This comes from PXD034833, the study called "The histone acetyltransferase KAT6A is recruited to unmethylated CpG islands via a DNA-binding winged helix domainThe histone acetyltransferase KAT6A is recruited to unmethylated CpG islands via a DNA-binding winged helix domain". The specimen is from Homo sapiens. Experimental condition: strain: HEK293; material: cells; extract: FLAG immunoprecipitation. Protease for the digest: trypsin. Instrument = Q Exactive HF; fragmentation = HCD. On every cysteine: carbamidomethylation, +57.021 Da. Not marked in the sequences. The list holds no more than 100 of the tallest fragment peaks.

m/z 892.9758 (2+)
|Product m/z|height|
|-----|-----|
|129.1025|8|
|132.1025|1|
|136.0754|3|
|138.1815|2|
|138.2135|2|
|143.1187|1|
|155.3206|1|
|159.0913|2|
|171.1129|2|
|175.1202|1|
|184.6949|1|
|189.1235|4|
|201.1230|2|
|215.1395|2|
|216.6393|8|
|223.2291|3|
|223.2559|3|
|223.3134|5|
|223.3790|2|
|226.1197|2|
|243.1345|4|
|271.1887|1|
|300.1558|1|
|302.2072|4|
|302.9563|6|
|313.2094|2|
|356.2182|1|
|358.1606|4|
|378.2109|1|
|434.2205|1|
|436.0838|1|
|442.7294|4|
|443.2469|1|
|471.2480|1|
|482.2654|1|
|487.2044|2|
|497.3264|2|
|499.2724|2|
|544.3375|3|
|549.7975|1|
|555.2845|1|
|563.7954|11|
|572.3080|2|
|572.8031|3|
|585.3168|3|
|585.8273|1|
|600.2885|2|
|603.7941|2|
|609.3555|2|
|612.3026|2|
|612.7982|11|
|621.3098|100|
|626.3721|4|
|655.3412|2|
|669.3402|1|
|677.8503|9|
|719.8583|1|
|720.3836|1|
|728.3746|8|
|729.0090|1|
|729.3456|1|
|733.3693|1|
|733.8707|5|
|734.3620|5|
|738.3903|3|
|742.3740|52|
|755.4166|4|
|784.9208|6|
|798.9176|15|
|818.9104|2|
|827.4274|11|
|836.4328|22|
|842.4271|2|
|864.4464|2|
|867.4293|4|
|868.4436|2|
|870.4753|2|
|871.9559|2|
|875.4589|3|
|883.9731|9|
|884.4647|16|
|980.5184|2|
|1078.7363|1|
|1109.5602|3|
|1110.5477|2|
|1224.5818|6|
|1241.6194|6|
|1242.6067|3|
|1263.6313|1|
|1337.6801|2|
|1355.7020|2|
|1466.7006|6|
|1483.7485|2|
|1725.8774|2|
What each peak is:
- 132.1025: y1+
- 189.1235: y2+
- 302.2072: y3+
- 544.3375: y5+
- 313.2094: b2+
- 497.3264: b4+
- 626.3721: b5+
- 755.4166: b6+
- 884.4647: b7+
- 442.7294: b7++
- 499.2724: b8++
- 563.7954: b9++
- 1241.6194: b10+
- 621.3098: b10++
- 677.8503: b11++
- 1483.7485: b12+
- 742.3740: b12++
- 798.9176: b13++
- 827.4274: b14++
- 171.1129: y2-H2O+
- 609.3555: b5-NH3+
- 738.3903: b6-NH3+
- 867.4293: b7-NH3+
- 434.2205: b7-NH3++
- 980.5184: b8-NH3+
- 1109.5602: b9-NH3+
- 555.2845: b9-NH3++
- 1224.5818: b10-NH3+
- 612.3026: b10-H2O++
- 612.7982: b10-NH3++
- 1337.6801: b11-NH3+
- 669.3402: b11-NH3++
- 1466.7006: b12-NH3+
- 733.3693: b12-H2O++
- 733.8707: b12-NH3++
- 818.9104: b14-NH3++
- 883.9731: p-H2O++
- 215.1395: LE-CO internal
- 243.1345: LE internal
- 300.1558: ELG internal
- 356.2182: LEL internal
- 358.1606: LED internal
- 471.2480: LEDL internal
- 487.2044: ELED internal
Peptide call: RRALEEELEDLELGL (confident, 99%)
Molecular formula: C76H129N21O28; Monoisotopic mass: 1783.9316 Da; Precursor error: +3.1 ppm; Explained intensity: 70%; From protein: Partner of Y14 and mago (PYM1, Q9BRP8); Observed mass: 1783.937 Da